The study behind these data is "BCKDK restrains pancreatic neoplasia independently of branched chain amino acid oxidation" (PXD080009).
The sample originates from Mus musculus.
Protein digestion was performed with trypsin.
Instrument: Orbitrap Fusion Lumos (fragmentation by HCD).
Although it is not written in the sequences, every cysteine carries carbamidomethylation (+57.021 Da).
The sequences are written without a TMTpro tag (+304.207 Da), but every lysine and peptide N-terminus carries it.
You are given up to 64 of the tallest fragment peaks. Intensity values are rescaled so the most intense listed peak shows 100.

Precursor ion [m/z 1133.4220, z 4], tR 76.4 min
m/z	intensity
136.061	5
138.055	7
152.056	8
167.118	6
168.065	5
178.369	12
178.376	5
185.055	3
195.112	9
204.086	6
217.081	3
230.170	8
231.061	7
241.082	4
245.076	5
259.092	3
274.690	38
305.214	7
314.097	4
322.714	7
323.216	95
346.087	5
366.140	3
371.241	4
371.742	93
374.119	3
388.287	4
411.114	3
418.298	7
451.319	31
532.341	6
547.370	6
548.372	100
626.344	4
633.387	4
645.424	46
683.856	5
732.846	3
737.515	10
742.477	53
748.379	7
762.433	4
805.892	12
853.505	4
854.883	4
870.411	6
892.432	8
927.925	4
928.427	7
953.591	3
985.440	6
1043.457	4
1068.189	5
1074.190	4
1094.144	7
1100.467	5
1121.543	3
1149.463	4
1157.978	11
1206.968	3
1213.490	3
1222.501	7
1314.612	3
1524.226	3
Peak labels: {"internal PP-CO": 167.12, "internal PP": 195.11, "internal ES": 217.08, "internal DD": 231.06, "internal EE-H2O": 241.08, "internal DE": 245.08, "internal EE": 259.09, "y2++": 274.69, "whole tag": 305.21, "y3++": 323.22, "internal DDD": 346.09, "y4++": 371.74, "internal EDE": 374.12, "y1": 451.32, "y2": 548.37, "b7-H3PO4++": 626.34, "y3": 645.42, "b8-H3PO4++": 683.86, "b8++": 732.85, "b1": 737.52, "y4": 742.48, "b9-H3PO4++": 748.38, "b10-H3PO4++": 805.89, "y5-H2O": 853.51, "b10++": 854.88, "b11-H3PO4++": 870.41, "b12-H3PO4++": 927.93, "b12-H3PO4++ M+1": 928.43, "b3": 953.59, "b13-H3PO4++": 985.44, "b15-H3PO4++": 1100.47, "b15++": 1149.46, "b16-H3PO4++": 1157.98, "b16++": 1206.97, "b17-H3PO4++": 1222.50}
Possible identities:
1. KESGGS[Phospho]DDEDEDDDDDES[Phospho]S[Phospho]EDS[Phospho]EDEEPPPK (confidence 0.80)
2. KES[Phospho]GGSDDEDEDDDDDES[Phospho]S[Phospho]EDS[Phospho]EDEEPPPK (confidence 0.10)
The fragments leave the site open.
Protein: Heterochromatin protein 1-binding protein 3 (Hp1bp3, Q3TEA8) | Protein positions: 426-455 | Protein's organism: Mus musculus | Observed mass: 4529.659 Da